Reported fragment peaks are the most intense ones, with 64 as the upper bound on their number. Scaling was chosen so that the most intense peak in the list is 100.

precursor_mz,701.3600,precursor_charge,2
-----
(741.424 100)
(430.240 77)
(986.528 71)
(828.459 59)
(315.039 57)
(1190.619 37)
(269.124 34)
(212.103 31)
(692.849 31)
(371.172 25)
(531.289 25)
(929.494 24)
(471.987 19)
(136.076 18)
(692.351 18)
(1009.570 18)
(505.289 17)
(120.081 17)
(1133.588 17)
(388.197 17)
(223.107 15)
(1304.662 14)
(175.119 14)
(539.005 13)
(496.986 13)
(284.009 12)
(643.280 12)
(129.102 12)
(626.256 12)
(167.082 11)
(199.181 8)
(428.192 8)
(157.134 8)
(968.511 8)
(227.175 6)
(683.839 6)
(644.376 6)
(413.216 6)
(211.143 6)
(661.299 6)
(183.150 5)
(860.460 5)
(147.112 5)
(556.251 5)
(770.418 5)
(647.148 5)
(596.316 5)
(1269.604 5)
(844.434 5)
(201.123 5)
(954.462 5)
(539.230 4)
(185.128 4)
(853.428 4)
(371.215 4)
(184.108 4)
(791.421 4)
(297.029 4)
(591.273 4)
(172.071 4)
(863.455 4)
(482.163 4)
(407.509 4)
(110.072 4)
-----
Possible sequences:
1. PNGFGTSPLTPSAR (confidence 99%)
Chemical formula: C61H96N18O20
Calculated mass: 1400.7048 Da
Bond coverage: 11 of 13
Protein: Nuclear distribution protein nudE-like 1 (NDEL1, Q9GZM8)
Location: 236-249
Taxon: Homo sapiens
Measured neutral mass: 1400.705 Da
Order not fixed by the main ion series: P11-A13
Peak identities: imm(F) (120.081), internal-NG (172.071), y1 (175.119), internal-PL-CO (183.150), a2 (184.108), internal-PL (211.143), b2 (212.103), b3 (269.124), y7++ (371.215), y4-NH3 (413.216), y4 (430.240), y5 (531.289), b6-H2O (556.251), b7-H2O (643.280), y6 (644.376), b7 (661.299), p-H2O++ (692.351), p-NH3++ (692.849), y7 (741.424), y8 (828.459), b9-H2O (853.428), y9 (929.494), b10-H2O (954.462), y10-H2O (968.511), y10 (986.528), y11 (1133.588), y12 (1190.619), y13 (1304.662)

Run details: Sampled organism(s): Homo sapiens. Fragmentation was done with HCD.